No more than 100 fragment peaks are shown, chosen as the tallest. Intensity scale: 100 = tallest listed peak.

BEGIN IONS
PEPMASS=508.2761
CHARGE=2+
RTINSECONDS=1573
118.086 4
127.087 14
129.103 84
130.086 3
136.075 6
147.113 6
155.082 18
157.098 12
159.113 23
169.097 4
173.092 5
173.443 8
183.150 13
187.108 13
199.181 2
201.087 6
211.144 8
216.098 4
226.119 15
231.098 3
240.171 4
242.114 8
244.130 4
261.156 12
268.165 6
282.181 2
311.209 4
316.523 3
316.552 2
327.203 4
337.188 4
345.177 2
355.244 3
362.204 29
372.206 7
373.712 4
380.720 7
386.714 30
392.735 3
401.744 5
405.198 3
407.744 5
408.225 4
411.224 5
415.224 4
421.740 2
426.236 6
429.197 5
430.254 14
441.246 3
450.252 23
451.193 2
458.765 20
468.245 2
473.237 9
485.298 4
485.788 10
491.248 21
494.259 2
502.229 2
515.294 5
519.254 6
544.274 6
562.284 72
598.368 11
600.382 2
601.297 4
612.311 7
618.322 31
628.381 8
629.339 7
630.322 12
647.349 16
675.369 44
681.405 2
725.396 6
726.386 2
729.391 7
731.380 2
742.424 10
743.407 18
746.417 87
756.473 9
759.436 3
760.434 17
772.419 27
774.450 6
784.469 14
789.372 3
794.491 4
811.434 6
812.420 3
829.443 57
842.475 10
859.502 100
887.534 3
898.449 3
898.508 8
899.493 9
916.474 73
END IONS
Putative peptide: VSGPLAETNK [firm, 99%]
Modified residues: none; Chemical formula: C43H74N12O16; Mass error: +3.0 ppm; Cleavages seen: 9 of 9; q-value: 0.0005; Protein: Serine/threonine-protein phosphatase 6 regulatory subunit 1 (PPP6R1, Q9UPN7); Location: 506-515; Species: Homo sapiens; Observed mass: 1014.538 Da; Order taken from the database: none
Explained peaks: 129.103: y1-18; 130.086: y1-17; 147.113: y1; 159.113: a2; 169.097: b2-18; 187.108: b2; 226.119: b3-18; 242.114: int SGP; 244.130: b3; 261.156: y2; 268.165: int GPL; 282.181: int PLA; 345.177: y3-17; 362.204: y3; 386.714: y7^2; 411.224: int PLAE; 415.224: y8^2; 473.237: y4-18; 491.248: y4; 544.274: y5-18; 562.284: y5; 675.369: y6; 772.419: y7; 811.434: y8-18; 812.420: y8-17; 829.443: y8; 916.474: y9
Probable co-eluting peptide: GVIKRTENV/2 at m/z 508.30, with 118.086: y1; 157.098: b2; 618.322: y5; 746.417: y6; 784.469: b7; 859.502: y7; 898.508: b8

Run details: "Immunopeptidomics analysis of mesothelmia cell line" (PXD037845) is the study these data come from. Derived from Homo sapiens. Prep note: protease digestion skipped. Spectra were acquired on Orbitrap Fusion.